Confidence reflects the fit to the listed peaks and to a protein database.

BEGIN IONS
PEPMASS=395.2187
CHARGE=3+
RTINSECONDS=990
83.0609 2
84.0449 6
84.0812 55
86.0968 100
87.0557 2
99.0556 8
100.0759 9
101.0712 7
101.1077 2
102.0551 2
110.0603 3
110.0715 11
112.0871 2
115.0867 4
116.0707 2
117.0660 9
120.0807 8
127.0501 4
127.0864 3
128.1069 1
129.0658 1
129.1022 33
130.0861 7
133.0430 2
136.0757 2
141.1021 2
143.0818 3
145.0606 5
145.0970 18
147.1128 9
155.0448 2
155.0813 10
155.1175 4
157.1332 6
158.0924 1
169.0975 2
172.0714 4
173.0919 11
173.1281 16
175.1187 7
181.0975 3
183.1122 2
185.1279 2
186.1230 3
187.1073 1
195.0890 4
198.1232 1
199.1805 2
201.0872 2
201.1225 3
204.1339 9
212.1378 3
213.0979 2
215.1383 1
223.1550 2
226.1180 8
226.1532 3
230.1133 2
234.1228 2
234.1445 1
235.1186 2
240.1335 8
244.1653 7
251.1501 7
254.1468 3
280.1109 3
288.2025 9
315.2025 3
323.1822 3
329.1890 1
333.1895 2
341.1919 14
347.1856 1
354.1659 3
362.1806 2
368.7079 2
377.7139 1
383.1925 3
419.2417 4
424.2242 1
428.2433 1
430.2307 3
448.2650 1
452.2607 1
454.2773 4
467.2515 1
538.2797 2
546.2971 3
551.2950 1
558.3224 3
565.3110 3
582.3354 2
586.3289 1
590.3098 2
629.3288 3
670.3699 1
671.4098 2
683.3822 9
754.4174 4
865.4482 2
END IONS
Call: GSIATATQLHGK
Conf.: very high
Mods: none | Elemental formula: C50H86N16O17 | Calculated mass: 1182.6357 Da | Error: -1.2 ppm | Bond coverage: 8 of 11 | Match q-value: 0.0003 | Protein match: Bifunctional purine biosynthesis protein PurH (purH, A0A0B6AZI6) | Protein positions: 234-245 | Taxon: Priestia megaterium | Precursor neutral mass: 1182.634 Da | Order not fixed by the main ion series: G1-S2, I3-T5
What each peak is: L/I immonium = 86.0968, K-NH3 immonium = 84.0812, y1-H2O = 129.1022, y3 = 341.1919, H immonium = 110.0715, y2 = 204.1339, y1 = 147.1128, a2 = 117.0660, y6 = 683.3822, b3-H2O = 240.1335, y1-NH3 = 130.0861, Q immonium = 101.0712, Q-NH3 immonium = 84.0449, b2 = 145.0606, y4 = 454.2773, b2-H2O = 127.0501, y7 = 754.4174, b5 = 430.2307, y2-H2O = 186.1230, y3-H2O = 323.1822, y5-NH3 = 565.3110, y5 = 582.3354, y6-H2O++ = 333.1895, K immonium = 101.1077, y7-H2O++ = 368.7079, y7++ = 377.7139, y2-NH3 = 187.1073

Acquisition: Sampled organism(s): Priestia megaterium NBRC 15308 = ATCC 14581. Sample details: strain: NBRC 15308 (ATCC 14581). Proteins were proteolysed with trypsin. Acquisition was done on Q Exactive.